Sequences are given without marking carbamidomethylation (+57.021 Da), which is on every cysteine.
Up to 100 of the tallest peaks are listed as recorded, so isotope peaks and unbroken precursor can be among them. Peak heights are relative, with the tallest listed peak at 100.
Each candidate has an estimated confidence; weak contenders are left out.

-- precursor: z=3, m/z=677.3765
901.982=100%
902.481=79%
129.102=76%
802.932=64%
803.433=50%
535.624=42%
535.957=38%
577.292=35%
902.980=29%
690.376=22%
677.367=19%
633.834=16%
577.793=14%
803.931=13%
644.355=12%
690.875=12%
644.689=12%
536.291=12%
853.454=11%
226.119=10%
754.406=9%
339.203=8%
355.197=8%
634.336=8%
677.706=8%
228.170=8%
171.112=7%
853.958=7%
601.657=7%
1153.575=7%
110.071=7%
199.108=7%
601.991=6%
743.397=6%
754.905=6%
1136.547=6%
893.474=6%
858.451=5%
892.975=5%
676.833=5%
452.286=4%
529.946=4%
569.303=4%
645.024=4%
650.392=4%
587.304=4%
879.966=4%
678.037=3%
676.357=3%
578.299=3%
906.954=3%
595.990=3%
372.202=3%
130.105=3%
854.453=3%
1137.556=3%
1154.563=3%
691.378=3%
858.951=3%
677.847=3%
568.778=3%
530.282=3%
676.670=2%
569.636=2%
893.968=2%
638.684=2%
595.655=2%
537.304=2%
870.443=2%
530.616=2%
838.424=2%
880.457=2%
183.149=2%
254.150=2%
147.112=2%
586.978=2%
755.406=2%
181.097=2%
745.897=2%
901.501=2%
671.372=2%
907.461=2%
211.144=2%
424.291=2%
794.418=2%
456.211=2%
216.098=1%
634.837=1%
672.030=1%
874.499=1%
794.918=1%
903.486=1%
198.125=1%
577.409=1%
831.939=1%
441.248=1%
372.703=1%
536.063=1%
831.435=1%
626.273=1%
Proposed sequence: VKPTPQLLPPTDRPMSPR
Reliability: 99%
Modified residues: none | Chemical formula: C90H152N26O25S | Error: -3.2 ppm | Matched intensity: 68% | Bonds covered: 9 of 17 | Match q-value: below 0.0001 | Protein match: Caskin-1 (Caskin1, Q6P9K8) | Location: 806-823 | Protein's organism: Mus musculus | Neutral mass: 2029.108 Da | Order not fixed by the main ion series: P9-D12, R13-R18
Labelled peaks: 743.397: y6 | 372.202: y6²⁺ | 1153.575: y10 | 577.292: y10²⁺ | 633.834: y11²⁺ | 690.376: y12²⁺ | 754.406: y13²⁺ | 802.932: y14²⁺ | 853.454: y15²⁺ | 569.303: y15³⁺ | 901.982: y16²⁺ | 601.657: y16³⁺ | 644.355: y17³⁺ | 228.170: b2 | 1136.547: y10-NH3 | 568.778: y10-NH3²⁺ | 745.897: y13-NH3²⁺ | 794.418: y14-NH3²⁺ | 892.975: y16-H2O²⁺ | 211.144: b2-NH3 | 671.372: precursor-H2O³⁺ | 171.112: internal PT-CO | 181.097: internal PT-H2O | 198.125: internal PQ-CO | 199.108: internal PT | 226.119: internal PQ | 339.203: internal PQL | 452.286: internal PQLL | 537.304: internal PTPQL | 372.703: y6²⁺ M+1 | 569.636: y15³⁺ M+1 | 577.793: y10²⁺ M+1 | 578.299: y10²⁺ M+2 | 601.991: y16³⁺ M+1 | 634.336: y11²⁺ M+1 | 634.837: y11²⁺ M+2 | 644.689: y17³⁺ M+1 | 645.024: y17³⁺ M+2 | 690.875: y12²⁺ M+1 | 691.378: y12²⁺ M+2 | 754.905: y13²⁺ M+1 | 755.406: y13²⁺ M+2 | 794.918: y14-NH3²⁺ M+1 | 803.433: y14²⁺ M+1 | 803.931: y14²⁺ M+2 | 853.958: y15²⁺ M+1 | 854.453: y15²⁺ M+2 | 893.474: y16-H2O²⁺ M+1 | 893.968: y16-H2O²⁺ M+2 | 902.481: y16²⁺ M+1 | 902.980: y16²⁺ M+2 | 903.486: y16²⁺ M+3 | 1137.556: y10-NH3 M+1

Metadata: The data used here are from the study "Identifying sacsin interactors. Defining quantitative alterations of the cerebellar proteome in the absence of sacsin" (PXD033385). Species in the dataset: Homo sapiens and Mus musculus. Conditions of this sample: strain: C57BL/6; material: cerebellum; genotype: wild type; extract: whole tissue lysate (8 M urea); method: Orbitrap Exploris 480. Cleaved with trypsin. The fragmentation method was HCD.